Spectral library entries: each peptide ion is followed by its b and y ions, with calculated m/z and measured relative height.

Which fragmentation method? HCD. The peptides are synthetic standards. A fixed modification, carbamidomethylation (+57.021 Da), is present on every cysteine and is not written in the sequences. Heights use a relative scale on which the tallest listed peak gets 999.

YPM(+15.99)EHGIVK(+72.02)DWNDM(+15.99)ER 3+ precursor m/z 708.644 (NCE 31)
175.119 / 751 <y1>; 261.123 / 68 <b2>; 304.162 / 150 <y2>; 337.634 / 41 <b5++>; 366.145 / 217 <b6++>; 422.687 / 117 <b7++>; 433.677 / 137 <y6++>; 451.197 / 258 <y3>
472.221 / 146 <b8++>; 537.201 / 11 <b4>; 566.224 / 330 <y4>; 572.279 / 64 <b9++>; 591.248 / 45 <y8++>; 629.792 / 295 <b10++>; 640.782 / 150 <y9++>; 674.260 / 234 <b5>
680.267 / 668 <y5>; 731.282 / 250 <b6>; 794.365 / 50 <y12++>; 844.366 / 500 <b7>; 866.346 / 520 <y6>; 932.404 / 59 <y14++>; 943.434 / 420 <b8>; 980.930 / 83 <y15++>
981.373 / 999 <y7>; 1181.489 / 257 <y8>; 1258.577 / 148 <b10>; 1280.558 / 122 <y9>; 1450.663 / 38 <y11>; 1587.722 / 14 <y12>

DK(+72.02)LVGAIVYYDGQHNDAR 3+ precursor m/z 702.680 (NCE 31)
175.119 / 357 <y1>; 181.095 / 48 <y3++>; 238.117 / 16 <y4++>; 246.156 / 386 <y2>; 306.646 / 22 <y5++>; 316.150 / 999 <b2>; 370.675 / 14 <y6++>; 385.226 / 2 <b7++>
399.186 / 77 <y7++>; 429.234 / 582 <b3>; 456.700 / 13 <y8++>; 475.226 / 95 <y4>; 528.303 / 103 <b4>; 538.231 / 72 <y9++>; 612.285 / 70 <y5>; 619.763 / 143 <y10++>
656.361 / 56 <b6>; 669.297 / 80 <y11++>; 725.839 / 10 <y12++>; 740.343 / 16 <y6>; 747.877 / 8 <b13++>; 761.358 / 61 <y13++>; 769.445 / 19 <b7>; 789.868 / 71 <y14++>
797.365 / 169 <y7>; 816.407 / 32 <b14++>; 839.403 / 98 <y15++>; 868.514 / 3 <b8>; 873.428 / 2 <b15++>; 895.945 / 58 <y16++>; 912.392 / 138 <y8>; 930.942 / 6 <b16++>
966.460 / 17 <b17++>; 1075.455 / 363 <y9>; 1194.641 / 21 <b10>; 1238.518 / 332 <y10>; 1337.587 / 124 <y11>; 1450.671 / 12 <y12>

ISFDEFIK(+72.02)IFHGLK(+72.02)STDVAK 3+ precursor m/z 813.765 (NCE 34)
147.113 / 330 <y1>; 201.123 / 605 <b2>; 218.150 / 568 <y2>; 317.218 / 371 <y3>; 348.192 / 25 <b3>; 432.245 / 158 <y4>; 463.219 / 125 <b4>; 533.293 / 122 <y5>
564.306 / 206 <y10++>; 592.261 / 82 <b5>; 620.325 / 352 <y6>; 637.841 / 157 <y11++>; 694.383 / 151 <y12++>; 725.374 / 12 <b11++>; 739.330 / 139 <b6>; 794.441 / 679 <y13++>
810.427 / 10 <b13++>; 820.441 / 259 <y7>; 850.983 / 460 <y14++>; 852.414 / 95 <b7>; 924.517 / 397 <y15++>; 933.525 / 115 <y8>; 989.038 / 249 <y16++>; 990.547 / 999 <y9>
1046.552 / 386 <y17++>; 1052.530 / 55 <b8>; 1111.573 / 41 <b18++>; 1120.086 / 207 <y18++>; 1127.605 / 679 <y10>; 1163.602 / 314 <y19++>; 1274.674 / 866 <y11>; 1387.758 / 496 <y12>
1506.763 / 53 <b12>; 1587.874 / 311 <y13>; 1619.847 / 31 <b13>; 1700.958 / 68 <y14>; 1848.027 / 16 <y15>

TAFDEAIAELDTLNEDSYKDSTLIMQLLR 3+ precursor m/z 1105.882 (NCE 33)
173.092 / 318 <b2>; 175.119 / 153 <y1>; 320.160 / 127 <b3>; 435.187 / 219 <b4>; 537.821 / 154 <y9++>; 564.230 / 199 <b5>; 635.267 / 483 <b6>; 748.351 / 215 <b7>
819.388 / 99 <b8>; 1074.634 / 999 <y9>; 1277.590 / 314 <b12>

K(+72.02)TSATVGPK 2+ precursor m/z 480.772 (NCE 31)
147.113 / 117 <y1>; 230.624 / 1 <b4++>; 244.166 / 142 <y2>; 301.187 / 326 <y3>; 302.171 / 271 <b2>; 330.682 / 1 <b6++>; 359.193 / 6 <b7++>; 380.714 / 3 <y8++>
389.203 / 48 <b3>; 400.255 / 86 <y4>; 460.240 / 15 <b4>; 501.303 / 101 <y5>; 561.288 / 10 <b5>; 572.340 / 124 <y6>; 659.372 / 999 <y7>; 717.378 / 14 <b7>
760.420 / 618 <y8>; 814.430 / 1 <b8>

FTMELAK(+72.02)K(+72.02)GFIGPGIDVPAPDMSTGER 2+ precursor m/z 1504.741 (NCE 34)
175.119 / 131 <y1>; 249.123 / 41 <b2>; 361.183 / 71 <y3>; 462.231 / 98 <y4>; 509.206 / 64 <b4>; 549.263 / 56 <y5>; 622.291 / 56 <b5>; 680.303 / 527 <y6>
693.328 / 108 <b6>; 892.383 / 401 <y8>; 893.444 / 85 <b7>; 1060.473 / 999 <y10>; 1093.560 / 75 <b8>; 1150.581 / 66 <b9>; 1159.541 / 561 <y11>; 1274.568 / 220 <y12>
1444.674 / 87 <y14>; 1541.726 / 259 <y15>; 1598.748 / 575 <y16>; 1711.832 / 128 <y17>; 1858.900 / 52 <y18>; 1915.922 / 150 <y19>

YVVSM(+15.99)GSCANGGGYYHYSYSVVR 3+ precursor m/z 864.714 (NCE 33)
175.119 / 353 <y1>; 263.139 / 999 <b2>; 274.187 / 57 <y2>; 362.207 / 79 <b3>; 373.256 / 38 <y3>; 460.288 / 124 <y4>; 505.756 / 109 <y8++>; 587.288 / 46 <y9++>
623.351 / 100 <y5>; 697.330 / 79 <y11++>; 710.383 / 421 <y6>; 725.841 / 73 <y12++>; 754.352 / 213 <y13++>; 811.373 / 173 <y14++>; 846.892 / 162 <y15++>; 873.446 / 636 <y7>
998.934 / 120 <y18++>; 1010.505 / 517 <y8>; 1173.569 / 267 <y9>; 1336.632 / 88 <y10>; 1393.654 / 123 <y11>; 1450.675 / 146 <y12>; 1507.696 / 255 <y13>; 1621.739 / 191 <y14>
1692.776 / 90 <y15>